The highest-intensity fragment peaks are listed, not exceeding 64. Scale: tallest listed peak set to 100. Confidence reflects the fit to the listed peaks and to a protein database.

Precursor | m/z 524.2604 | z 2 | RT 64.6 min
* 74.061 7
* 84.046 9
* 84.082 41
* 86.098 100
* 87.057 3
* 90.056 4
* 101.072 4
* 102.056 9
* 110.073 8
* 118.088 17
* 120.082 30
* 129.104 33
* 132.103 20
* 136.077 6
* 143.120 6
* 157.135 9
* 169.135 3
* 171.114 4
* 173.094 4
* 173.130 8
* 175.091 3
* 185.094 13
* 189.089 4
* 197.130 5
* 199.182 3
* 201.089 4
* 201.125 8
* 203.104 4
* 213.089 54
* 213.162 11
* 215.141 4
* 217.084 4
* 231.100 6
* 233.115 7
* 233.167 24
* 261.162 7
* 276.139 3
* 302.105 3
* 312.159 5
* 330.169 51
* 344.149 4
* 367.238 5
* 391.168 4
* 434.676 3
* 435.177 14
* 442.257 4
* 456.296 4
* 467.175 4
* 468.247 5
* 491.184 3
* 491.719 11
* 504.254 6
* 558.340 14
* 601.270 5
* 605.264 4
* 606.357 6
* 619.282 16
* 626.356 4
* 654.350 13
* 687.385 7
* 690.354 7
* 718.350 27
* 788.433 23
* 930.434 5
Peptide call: KM(ox)DIDVPDV
Conf.: near certain, 99%
Mods: oxidation on M2; Formula: C44H74N10O17S; Precursor mass error: +10.3 ppm; Share of listed intensity explained: 42%; Cleavages seen: 7 of 8; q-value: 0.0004; From protein: Neuroblast differentiation-associated protein AHNAK (AHNAK, Q09666); Protein positions: 858-866; Observed mass: 1046.506 Da; Stretches of unproven order: K1-M2
Matched peaks: [(118.088, "y1"), (233.115, "y2"), (330.169, "y3"), (276.139, "b2"), (391.168, "b3"), (504.254, "b4"), (619.282, "b5"), (718.350, "b6"), (930.434, "b8"), (312.159, "y3-H2O"), (601.270, "b5-H2O"), (654.350, "b6-CH4SO"), (690.354, "a6"), (344.149, "internal-DID"), (491.184, "internal-M(ox)DID"), (84.082, "imm. K-NH3"), (86.098, "imm. L/I")]

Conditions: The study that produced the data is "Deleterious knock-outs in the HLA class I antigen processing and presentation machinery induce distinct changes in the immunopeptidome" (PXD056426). Species: Homo sapiens. Sample conditions: strain: HAP1; material: cultured cells; extract: HLA class I immunopeptides (W6/32 immunoprecipitation). Digestion: none; peptides measured without protease treatment. Which instrument and fragmentation? Q Exactive HF and HCD.